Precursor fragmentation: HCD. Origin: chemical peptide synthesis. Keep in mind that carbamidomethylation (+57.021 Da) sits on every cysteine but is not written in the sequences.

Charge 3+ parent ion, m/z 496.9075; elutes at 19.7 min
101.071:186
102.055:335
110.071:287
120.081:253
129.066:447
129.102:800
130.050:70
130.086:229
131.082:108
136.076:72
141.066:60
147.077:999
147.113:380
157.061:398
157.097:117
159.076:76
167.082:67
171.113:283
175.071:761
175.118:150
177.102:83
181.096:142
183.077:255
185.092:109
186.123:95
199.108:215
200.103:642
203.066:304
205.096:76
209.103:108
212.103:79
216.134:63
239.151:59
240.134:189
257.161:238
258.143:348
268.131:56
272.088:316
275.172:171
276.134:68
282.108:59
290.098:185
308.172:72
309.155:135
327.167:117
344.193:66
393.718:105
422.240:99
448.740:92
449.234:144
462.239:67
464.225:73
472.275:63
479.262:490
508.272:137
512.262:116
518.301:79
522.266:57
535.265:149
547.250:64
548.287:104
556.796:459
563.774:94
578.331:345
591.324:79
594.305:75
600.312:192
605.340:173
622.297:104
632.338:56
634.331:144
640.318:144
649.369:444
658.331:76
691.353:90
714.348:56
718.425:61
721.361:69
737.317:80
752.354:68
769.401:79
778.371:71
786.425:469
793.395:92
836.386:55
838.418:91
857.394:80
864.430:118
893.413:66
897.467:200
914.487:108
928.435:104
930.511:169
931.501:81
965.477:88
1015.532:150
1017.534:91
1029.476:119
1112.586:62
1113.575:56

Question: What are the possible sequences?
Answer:
1) SSDSPTQHAVGFQK - 99%

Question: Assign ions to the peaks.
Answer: 101.071: imm(Q), 110.071: imm(H), 120.081: imm(F), 129.102: y1-H2O, 130.086: y1-NH3, 147.077: a2, 147.113: y1, 157.061: b2-H2O, 157.097: int. VG, 167.082: int. SP-H2O, 171.113: int. AV, 175.071: b2, 177.102: int. GF-CO, 181.096: int. PT-H2O, 185.092: int. SP, 199.108: int. PT, 203.066: int. SD, 205.096: int. GF, 209.103: int. HA, 240.134: y4 2+, 257.161: y2-H2O, 258.143: y2-NH3, 272.088: b3-H2O, 275.172: y2, 276.134: int. FQ, 290.098: b3, 308.172: int. HAV, 309.155: int. PTQ-H2O, 327.167: int. PTQ, 393.718: y7 2+, 422.240: y3, 449.234: y8-NH3 2+, 462.239: y4-NH3, 464.225: int. PTQH, 479.262: y4, 508.272: y9 2+, 535.265: int. PTQHA, 548.287: y10-NH3 2+, 556.796: y10 2+, 578.331: y5, 600.312: y11 2+, 632.338: y6-NH3, 634.331: int. PTQHAV, 649.369: y6, 769.401: y7-NH3, 786.425: y7, 897.467: y8-NH3, 914.487: y8, 1015.532: y9, 1112.586: y10

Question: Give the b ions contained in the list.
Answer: b2 and b3.